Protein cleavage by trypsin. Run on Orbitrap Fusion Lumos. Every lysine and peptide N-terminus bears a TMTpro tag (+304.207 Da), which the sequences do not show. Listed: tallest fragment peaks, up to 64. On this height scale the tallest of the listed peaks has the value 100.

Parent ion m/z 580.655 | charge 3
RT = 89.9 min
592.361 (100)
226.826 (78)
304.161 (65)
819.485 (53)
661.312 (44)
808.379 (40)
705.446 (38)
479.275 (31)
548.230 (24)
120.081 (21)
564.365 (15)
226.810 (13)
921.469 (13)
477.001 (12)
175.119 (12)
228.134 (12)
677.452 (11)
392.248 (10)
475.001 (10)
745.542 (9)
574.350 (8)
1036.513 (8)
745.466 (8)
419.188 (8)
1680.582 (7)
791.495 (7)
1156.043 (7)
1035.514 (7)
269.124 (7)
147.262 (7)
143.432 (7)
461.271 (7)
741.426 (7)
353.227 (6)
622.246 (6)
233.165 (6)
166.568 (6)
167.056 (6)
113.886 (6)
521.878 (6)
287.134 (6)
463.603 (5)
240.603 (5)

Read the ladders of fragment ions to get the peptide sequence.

With a charge of 3+, the precursor at m/z 580.655 amounts to 1738.943 Da as a neutral molecule.

Stepping through the y ions from the C-terminus, beginning from water plus a proton (19.018):
y1 175.119: +156.101 = R
y2 304.161: +129.042 = E
y3 419.188: +115.027 = D
y4 548.230: +129.042 = E
y5 661.312: +113.082 = L/I
y6 808.379: +147.067 = F
y7 921.469: +113.090 = L/I
y8 1035.514: +114.045 = N
Whole peptide (MH+) minus the last y ion: 704.44 = an unresolved gap

The b-ion series, read from the N-terminus, with a start of 1.007 (one proton):
b1 392.248: +391.241 = S with the terminal +304.21
b2 479.275: +87.027 = S
b3 592.361: +113.086 = L/I
b4 705.446: +113.085 = L/I
b5 819.485: +114.039 = N

Sequence matched: SSLLNLFLEDER (theoretical mass 1738.943 Da). These steps cannot tell L from I.

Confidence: very strong, 99%
Fragment matches: 120.081 F immonium, 175.119 y1, 228.134 int LN, 287.134 y2-NH3, 304.161 y2, 392.248 b1, 419.188 y3, 461.271 b2-H2O, 479.275 b2, 548.230 y4, 564.365 a3, 574.350 b3-H2O, 592.361 b3, 661.312 y5, 677.452 a4, 705.446 b4, 791.495 a5, 808.379 y6, 819.485 b5, 921.469 y7, 1035.514 y8, 1036.513 y8 M+1